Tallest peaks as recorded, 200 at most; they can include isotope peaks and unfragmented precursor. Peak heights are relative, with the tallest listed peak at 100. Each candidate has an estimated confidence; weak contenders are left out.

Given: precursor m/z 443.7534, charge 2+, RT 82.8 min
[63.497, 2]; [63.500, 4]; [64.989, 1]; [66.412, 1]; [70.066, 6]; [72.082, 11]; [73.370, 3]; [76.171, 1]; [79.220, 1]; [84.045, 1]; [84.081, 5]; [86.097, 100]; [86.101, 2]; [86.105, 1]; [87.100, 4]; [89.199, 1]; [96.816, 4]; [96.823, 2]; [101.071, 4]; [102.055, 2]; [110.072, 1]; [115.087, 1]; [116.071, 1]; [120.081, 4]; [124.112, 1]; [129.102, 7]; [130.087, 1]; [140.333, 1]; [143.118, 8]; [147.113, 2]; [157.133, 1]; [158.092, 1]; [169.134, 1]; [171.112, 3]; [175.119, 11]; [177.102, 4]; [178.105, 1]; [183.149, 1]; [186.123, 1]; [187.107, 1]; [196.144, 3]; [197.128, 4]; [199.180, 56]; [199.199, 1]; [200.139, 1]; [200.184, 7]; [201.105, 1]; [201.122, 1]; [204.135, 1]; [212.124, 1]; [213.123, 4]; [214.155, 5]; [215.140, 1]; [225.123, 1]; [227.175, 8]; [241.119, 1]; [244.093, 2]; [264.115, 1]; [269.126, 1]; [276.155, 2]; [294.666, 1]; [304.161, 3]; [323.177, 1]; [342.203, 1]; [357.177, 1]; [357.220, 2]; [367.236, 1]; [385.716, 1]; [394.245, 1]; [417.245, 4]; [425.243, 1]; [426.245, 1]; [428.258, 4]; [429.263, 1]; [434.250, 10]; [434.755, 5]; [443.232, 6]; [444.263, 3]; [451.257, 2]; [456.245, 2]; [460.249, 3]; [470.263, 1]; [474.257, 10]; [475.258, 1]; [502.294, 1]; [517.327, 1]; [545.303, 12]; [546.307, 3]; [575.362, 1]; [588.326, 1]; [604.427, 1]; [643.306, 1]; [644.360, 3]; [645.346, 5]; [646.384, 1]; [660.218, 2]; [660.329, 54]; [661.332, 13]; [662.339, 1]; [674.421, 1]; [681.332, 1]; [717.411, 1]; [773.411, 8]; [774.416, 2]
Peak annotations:
- y1 +R, 175.119
- y2 +E, 304.161
- y3 +L, 417.245
- y4 +Q, 545.303
- y5 +D, 660.329
- y6 +I, 773.411
- b2 +LI, 227.175
- b3 +D, 342.203
- b4 +Q, 470.263
- y1-NH3, 158.092
- y5-NH3, 643.306
- a2, 199.180
- DQ internal, 244.093
- IDQ internal, 357.177
- imm(E-H2O), 84.045
- imm(L/I), 86.097
- imm(Q), 101.071
- imm(E), 102.055
- imm(L/I) M+1, 87.100
- a2 M+1, 200.184
- y4 M+1, 546.307
- y5 M+1, 661.332
- y5 M+2, 662.339
- y6 M+1, 774.416
Interpretation: LIDQLER
Match confidence: 0.98
PTMs: none
Theoretical neutral mass: 885.4920 Da
Error: +0.3 ppm
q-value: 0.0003

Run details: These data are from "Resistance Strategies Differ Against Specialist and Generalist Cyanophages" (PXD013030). Sample conditions: organism: Synechococcus; treatment: uninfected. The digesting enzyme was trypsin. Fragmentation: HCD; instrument: Q Exactive.